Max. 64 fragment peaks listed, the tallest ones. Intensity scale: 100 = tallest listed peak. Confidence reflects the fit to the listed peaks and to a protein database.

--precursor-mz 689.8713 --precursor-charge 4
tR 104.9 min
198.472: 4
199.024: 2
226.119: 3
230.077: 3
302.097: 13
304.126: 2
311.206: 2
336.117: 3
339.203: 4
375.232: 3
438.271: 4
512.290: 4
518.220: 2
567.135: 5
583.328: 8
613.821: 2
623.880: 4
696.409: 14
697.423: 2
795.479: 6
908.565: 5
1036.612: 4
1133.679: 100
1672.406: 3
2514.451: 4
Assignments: 375.232 y3+ +SLR, 512.290 y4+ +H, 583.328 y5+ +A, 696.409 y6+ +L, 795.479 y7+ +V, 908.565 y8+ +L, 1036.612 y10+ +GA, 1133.679 y11+ +P, 623.880 y12++ +L, 302.097 b3+ +GED, 226.119 PGA internal, 230.077 ND internal, 336.117 DGY internal, 339.203 LPGA internal, 438.271 PGALV internal
Ranked matches:
  GEDVYASLLLNDGYLPGALVLAHSLR (strong)
Modifications: none; Chemical formula: C125H198N32O38; Calculated monoisotopic mass: 2755.4545 Da; Error: +0.6 ppm; Share of listed intensity explained: 86%; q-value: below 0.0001; Protein: glycogenin glucosyltransferase (SMACR_06637, A0A8S8ZK61); Protein's organism: Sordaria macrospora; Order not shown by the fragments: G1-D3, V4-Y14, G17-A18, S24-R26

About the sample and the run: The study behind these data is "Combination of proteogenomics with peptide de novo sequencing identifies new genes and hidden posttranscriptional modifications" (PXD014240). Sample species: Sordaria macrospora. Experimental condition: strain: R19027 (wild type); genotype: wild type; genome: PRJNA391581; material: mycelium; time: 7 days; medium: BMM liquid medium; method: trypsin digestion, pH 8. enzyme=trypsin.